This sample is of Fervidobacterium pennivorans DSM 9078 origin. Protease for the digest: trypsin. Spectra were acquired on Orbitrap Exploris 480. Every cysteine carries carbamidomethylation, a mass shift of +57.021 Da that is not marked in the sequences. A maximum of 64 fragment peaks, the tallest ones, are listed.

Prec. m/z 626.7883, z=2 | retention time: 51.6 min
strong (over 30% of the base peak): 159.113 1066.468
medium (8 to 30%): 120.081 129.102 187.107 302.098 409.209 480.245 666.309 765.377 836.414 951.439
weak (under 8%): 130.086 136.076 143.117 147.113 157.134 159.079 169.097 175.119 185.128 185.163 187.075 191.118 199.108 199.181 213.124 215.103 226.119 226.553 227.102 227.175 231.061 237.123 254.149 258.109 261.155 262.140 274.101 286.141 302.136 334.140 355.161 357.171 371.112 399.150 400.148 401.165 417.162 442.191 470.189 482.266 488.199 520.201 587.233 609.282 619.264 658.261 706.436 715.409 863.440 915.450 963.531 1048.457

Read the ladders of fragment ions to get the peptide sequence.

Precursor: m/z 626.7883; charge: 2+; neutral mass: 1251.562 Da.

y ions: C-terminus first, starting mass water plus a proton (19.018):
y1 147.113: +128.095 = K
y2 262.140: +115.027 = D
y3 409.209: +147.069 = F
y4 480.245: +71.036 = A
y5 609.282: +129.037 = E
y6 666.309: +57.027 = G
y7 765.377: +99.068 = V
y8 836.414: +71.037 = A
y9 951.439: +115.025 = D
y10 1066.468: +115.029 = D
MH+ - last y ion: 186.10 = a mass that would fit S + V

The b series goes from the N-terminus, and its starting value is a proton (1.007):
b2 187.107: +186.100 = a mass that would fit S + V
b3 302.136: +115.029 = D
b4 417.162: +115.026 = D
b5 488.199: +71.037 = A

So far the sequence reads [gap 186.100]DDAVGEAFDK, with masses in place of the unread parts.

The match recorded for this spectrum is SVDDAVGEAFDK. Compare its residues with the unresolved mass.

Gap 186.100 -> SV (186.100)
Whole peptide: calculated 1251.562 Da, measured 1251.562.

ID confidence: almost certain, 99%
Peak assignments: 120.08 [F immonium]; 129.10 [y1-H2O]; 130.09 [y1-NH3]; 147.11 [y1]; 159.11 [a2]; 169.10 [b2-H2O]; 187.11 [b2]; 215.10 [internal VD]; 231.06 [internal DD]; 258.11 [internal GEA]; 262.14 [y2]; 286.14 [internal DAV]; 302.10 [internal DDA]; 302.14 [b3]; 334.14 [internal AFD]; 399.15 [b4-H2O]; 401.17 [internal VDDA]; 409.21 [y3]; 417.16 [b4]; 470.19 [b5-H2O]; 480.25 [y4]; 488.20 [b5]; 609.28 [y5]; 666.31 [y6]; 765.38 [y7]; 836.41 [y8]; 951.44 [y9]; 1048.46 [y10-H2O]; 1066.47 [y10]